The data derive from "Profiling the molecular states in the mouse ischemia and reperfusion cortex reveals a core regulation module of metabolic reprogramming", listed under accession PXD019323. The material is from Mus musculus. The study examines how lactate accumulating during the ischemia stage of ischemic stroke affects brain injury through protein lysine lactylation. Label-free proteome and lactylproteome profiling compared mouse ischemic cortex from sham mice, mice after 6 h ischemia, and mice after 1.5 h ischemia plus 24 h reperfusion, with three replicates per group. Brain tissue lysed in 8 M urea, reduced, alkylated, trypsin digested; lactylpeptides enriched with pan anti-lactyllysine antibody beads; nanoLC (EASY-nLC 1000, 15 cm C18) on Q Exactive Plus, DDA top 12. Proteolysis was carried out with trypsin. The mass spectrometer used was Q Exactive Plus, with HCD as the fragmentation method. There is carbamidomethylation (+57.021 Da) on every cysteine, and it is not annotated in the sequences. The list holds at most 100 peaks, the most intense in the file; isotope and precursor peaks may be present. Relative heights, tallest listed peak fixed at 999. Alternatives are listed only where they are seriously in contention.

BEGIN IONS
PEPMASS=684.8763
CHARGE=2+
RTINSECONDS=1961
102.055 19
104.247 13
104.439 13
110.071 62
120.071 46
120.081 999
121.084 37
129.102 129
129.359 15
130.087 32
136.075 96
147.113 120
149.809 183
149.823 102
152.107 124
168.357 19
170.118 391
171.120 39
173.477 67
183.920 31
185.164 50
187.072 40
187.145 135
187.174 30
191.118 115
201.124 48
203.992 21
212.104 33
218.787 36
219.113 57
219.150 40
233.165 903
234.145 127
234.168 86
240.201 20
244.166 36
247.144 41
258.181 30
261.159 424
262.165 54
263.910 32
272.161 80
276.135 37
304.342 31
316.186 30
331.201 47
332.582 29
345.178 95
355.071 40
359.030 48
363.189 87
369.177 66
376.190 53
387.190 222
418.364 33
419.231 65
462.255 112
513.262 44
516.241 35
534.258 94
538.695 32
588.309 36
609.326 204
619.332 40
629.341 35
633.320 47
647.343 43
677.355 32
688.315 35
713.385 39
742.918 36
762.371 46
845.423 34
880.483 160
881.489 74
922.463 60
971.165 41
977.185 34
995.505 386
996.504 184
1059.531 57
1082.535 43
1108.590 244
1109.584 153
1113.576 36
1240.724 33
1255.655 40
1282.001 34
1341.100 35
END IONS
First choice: LFIDGK[hydroxyisobutyryl]FVESK (90%)
PTMs: hydroxyisobutyrylation on K6 | Chemical formula: C65H101N13O19 | Backbone bonds with an ion: 9 of 10 | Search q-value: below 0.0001 | From protein: Methylmalonate-semialdehyde/malonate-semialdehyde dehydrogenase [acylating], mitochondrial (Aldh6a1, Q9EQ20) | Species: Mus musculus | Order not fixed by the main ion series: G5-K6
Fragment ions: 147.113 = y1; 234.145 = y2; 363.189 = y3; 462.255 = y4; 609.326 = y5; 880.483 = y7; 995.505 = y8; 1108.590 = y9; 1255.655 = y10; 261.159 = b2; 129.102 = y1-H2O; 130.087 = y1-NH3; 345.178 = y3-H2O; 619.332 = y10-H2O²⁺; 233.165 = a2; 219.150 = int. FV-CO; 244.166 = int. GK[hydroxyisobutyryl]-CO; 247.144 = int. FV; 272.161 = int. GK[hydroxyisobutyryl]; 376.190 = int. FID; 387.190 = int. DGK[hydroxyisobutyryl]; 419.231 = int. GK[hydroxyisobutyryl]F; 534.258 = int. DGK[hydroxyisobutyryl]F; 102.055 = imm E; 120.081 = imm F; 121.084 = imm F M+1; 234.168 = a2 M+1; 262.165 = b2 M+1; 881.489 = y7 M+1; 996.504 = y8 M+1; 1109.584 = y9 M+1